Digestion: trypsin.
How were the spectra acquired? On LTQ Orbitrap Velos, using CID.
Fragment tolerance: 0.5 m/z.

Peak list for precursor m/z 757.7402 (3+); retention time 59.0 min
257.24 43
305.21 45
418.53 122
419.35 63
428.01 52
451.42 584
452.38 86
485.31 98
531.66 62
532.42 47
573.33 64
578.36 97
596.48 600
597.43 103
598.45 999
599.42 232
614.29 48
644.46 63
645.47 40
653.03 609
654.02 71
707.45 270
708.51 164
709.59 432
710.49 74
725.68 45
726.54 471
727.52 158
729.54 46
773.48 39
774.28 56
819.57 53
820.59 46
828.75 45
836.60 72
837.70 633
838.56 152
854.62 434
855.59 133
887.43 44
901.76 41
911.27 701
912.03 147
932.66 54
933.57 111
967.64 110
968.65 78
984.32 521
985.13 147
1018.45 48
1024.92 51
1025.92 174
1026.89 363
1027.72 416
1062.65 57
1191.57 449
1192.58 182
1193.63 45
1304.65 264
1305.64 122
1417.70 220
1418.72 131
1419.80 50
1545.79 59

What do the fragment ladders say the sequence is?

The neutral mass is 2270.199 Da for the 3+ precursor at m/z 757.7402.

From a start of water plus a proton (19.018), the y ions read from the C-terminal end:
y1 451.42: +432.40 = K(+304.21)
y2 598.45: +147.03 = F
y3 726.54: +128.09 = Q
y4 854.62: +128.08 = Q
y5 967.64: +113.02 = L/I
Final y -> MH+: 1303.57 = a stretch that the mass alone does not identify

From the N-terminus, the b series, with one proton (1.007) as its origin:
b2 578.36: +577.35 = a gap (could be C(+57.02) + L/I, or S + W, after taking off the terminal +304.21, in either order)
b3 707.45: +129.09 = E
b5 933.57: +226.12 = a gap (could be E + P, or L/I + L/I, in either order)
b6 1062.65: +129.08 = E
b7 1191.57: +128.92 = E
b8 1304.65: +113.08 = L/I
b9 1417.70: +113.05 = L/I
b10 1545.79: +128.09 = Q
Last b -> MH+ - H2O (whole peptide): 707.41 = a stretch that the mass alone does not identify

Together the steps give [577.35]E[226.12]EELLQQFK(+304.21), with each open stretch written as its mass. L = Leu or Ile.

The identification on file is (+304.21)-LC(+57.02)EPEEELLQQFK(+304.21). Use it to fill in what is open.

577.35 = (+304.21)-LC(+57.02) (calculated 577.320)
226.12 = PE (calculated 226.095)
Its calculated mass is 2270.208 Da, and the precursor gives 2270.199.

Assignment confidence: firm
Fragment ions: 428.01 [y4^2]; 451.42 [y1]; 452.38 [y1 M+1]; 578.36 [b2]; 596.48 [b7^2]; 598.45 [y2]; 599.42 [y2 M+1]; 653.03 [b8^2]; 707.45 [b3]; 709.59 [b9^2]; 726.54 [y3]; 727.52 [y3 M+1]; 773.48 [b10^2]; 836.60 [y4-18]; 837.70 [b11^2]; 854.62 [y4]; 855.59 [y4 M+1]; 911.27 [b12^2]; 933.57 [b5]; 967.64 [y5]; 968.65 [y5 M+1]; 1062.65 [b6]; 1191.57 [b7]; 1192.58 [b7 M+1]; 1304.65 [b8]; 1305.64 [b8 M+1]; 1417.70 [b9]; 1418.72 [b9 M+1]; 1545.79 [b10]